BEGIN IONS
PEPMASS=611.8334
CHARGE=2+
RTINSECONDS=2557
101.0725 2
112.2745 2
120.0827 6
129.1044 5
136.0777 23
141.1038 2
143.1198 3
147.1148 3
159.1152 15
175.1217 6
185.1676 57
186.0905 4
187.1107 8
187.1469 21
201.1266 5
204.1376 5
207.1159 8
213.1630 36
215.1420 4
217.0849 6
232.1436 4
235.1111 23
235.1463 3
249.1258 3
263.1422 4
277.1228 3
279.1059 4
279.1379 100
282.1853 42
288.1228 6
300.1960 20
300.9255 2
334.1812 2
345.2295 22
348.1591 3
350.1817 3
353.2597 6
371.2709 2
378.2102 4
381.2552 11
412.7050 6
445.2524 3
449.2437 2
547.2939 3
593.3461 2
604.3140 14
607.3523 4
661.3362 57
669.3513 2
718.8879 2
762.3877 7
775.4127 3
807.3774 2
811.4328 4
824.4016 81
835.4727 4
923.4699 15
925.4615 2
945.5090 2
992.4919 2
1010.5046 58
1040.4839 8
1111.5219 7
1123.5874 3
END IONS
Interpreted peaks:
immonium Y: 136.0777
internal SV-CO: 159.1152
y1: 175.1217
a2: 185.1676
internal SV: 187.1107
internal LS: 201.1266
b2: 213.1630
y2: 232.1436
internal VY-CO: 235.1463
internal VY: 263.1422
b3-H2O: 282.1853
b3: 300.1960
y3: 345.2295
b4-H2O: 381.2552
y8²⁺: 412.7050
y5: 547.2939
y6: 604.3140
y7: 661.3362
y8-NH3: 807.3774
y8: 824.4016
y9: 923.4699
y10-H2O: 992.4919
y10: 1010.5046
y11: 1123.5874
Possible peptides:
#1 VLSVYGGSDIGR	firm
Theoretical neutral mass: 1221.6354 Da
Bond coverage: 10 of 11
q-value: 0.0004
Organism: Brochothrix thermosphacta
Order taken from the database: S8-D9

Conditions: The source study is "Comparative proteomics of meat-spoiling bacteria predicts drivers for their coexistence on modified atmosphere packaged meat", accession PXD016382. Sample details: material: bacterial cells; medium: meat simulation medium; time: exponential growth phase. enzyme=trypsin. Setup: Q Exactive HF-X, HCD.